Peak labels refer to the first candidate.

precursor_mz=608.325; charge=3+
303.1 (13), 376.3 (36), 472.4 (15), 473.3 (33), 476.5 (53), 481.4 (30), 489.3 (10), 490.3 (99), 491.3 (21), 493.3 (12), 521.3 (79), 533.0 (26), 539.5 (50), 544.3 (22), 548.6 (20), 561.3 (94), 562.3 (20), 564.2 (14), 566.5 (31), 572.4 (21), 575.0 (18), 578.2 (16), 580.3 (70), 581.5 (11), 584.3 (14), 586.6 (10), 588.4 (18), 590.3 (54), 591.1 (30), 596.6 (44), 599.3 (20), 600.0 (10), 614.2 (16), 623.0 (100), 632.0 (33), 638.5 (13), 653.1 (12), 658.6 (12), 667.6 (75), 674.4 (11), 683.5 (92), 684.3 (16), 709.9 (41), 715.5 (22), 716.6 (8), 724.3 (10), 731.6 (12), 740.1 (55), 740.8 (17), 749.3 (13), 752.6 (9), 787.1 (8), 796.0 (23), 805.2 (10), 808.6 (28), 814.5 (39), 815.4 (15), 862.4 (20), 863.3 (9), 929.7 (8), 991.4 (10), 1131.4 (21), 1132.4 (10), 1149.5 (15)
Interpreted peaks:
mz,ion
376.3,y1+
490.3,y2+
561.3,y3+
674.4,y4+
481.4,y7++
740.8,y11++
805.2,y12++
473.3,b4+
749.3,b6+
862.4,b7+
991.4,b8+
1149.5,b10+
632.0,b11++
667.6,b12++
724.3,b13++
544.3,y3-NH3+
584.3,b5-H2O+
566.5,b10-H2O++
623.0,b11-H2O++
715.5,b13-H2O++
472.4,y2-H2O+ or y7-H2O++
491.3,y2+ M+1
562.3,y3+ M+1
863.3,b7+ M+1
Sequence: LTEEEFIEGTLANK[TMT6plex]
Est. probability: 99%
Chemical formula: C78[13C]4H132N17[15N]O28 | Calculated monoisotopic mass: 1821.9563 Da | Precursor neutral mass: 1821.953 Da | Stretches of unproven order: L1-T2, E5-F6, G9-T10

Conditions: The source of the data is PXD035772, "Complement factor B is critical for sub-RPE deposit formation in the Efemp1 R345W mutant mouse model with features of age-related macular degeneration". Species sampled: Mus musculus. Protease for the digest: trypsin. Fragment spectra were generated by CID and measured on Orbitrap Fusion Lumos. Fragment masses are of low resolution, good to about 0.5 m/z.